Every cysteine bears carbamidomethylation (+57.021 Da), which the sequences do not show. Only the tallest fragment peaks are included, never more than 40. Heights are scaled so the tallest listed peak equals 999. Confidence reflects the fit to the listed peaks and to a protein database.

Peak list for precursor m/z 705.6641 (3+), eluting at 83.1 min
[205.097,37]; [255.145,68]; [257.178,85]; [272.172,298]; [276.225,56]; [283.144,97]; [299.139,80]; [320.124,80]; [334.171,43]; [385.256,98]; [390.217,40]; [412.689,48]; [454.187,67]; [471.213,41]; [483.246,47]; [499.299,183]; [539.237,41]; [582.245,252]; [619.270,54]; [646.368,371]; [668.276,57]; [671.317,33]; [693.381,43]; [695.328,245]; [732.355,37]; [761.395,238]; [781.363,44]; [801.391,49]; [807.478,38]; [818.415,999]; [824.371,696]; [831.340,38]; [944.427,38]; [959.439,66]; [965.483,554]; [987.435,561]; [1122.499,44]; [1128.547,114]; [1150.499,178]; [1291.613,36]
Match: [Carbamyl]-ICHQIEYYFGDFNLPR, 99%
Molecular formula: C97H135N25O27S | Mass error: +1.2 ppm | Share of listed intensity explained: 87% | Protein match: Lupus La protein (SSB, P05455) | Precursor neutral mass: 2113.970 Da | Order taken from the database: I1-H3, P15-R16
Fragment assignments:
m/z 272.172: y2
m/z 385.256: y3
m/z 499.299: y4
m/z 646.368: y5
m/z 761.395: y6
m/z 818.415: y7
m/z 965.483: y8
m/z 483.246: y8 2+
m/z 1128.547: y9
m/z 1291.613: y10
m/z 454.187: b3
m/z 582.245: b4
m/z 695.328: b5
m/z 824.371: b6
m/z 412.689: b6 2+
m/z 987.435: b7
m/z 1150.499: b8
m/z 255.145: y2-NH3
m/z 801.391: y7-NH3
m/z 959.439: a7
m/z 1122.499: a8
m/z 205.097: internal FG
m/z 320.124: internal FGD
m/z 539.237: internal CHQI

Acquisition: Sample source (organism): Homo sapiens. Conditions of this sample: strain: BT-474; material: cultured breast cancer cells; extract: full proteome, hydrophilic strong anion exchange fractionation; fraction: 24. Digested with trypsin. Fragmentation was carried out by HCD.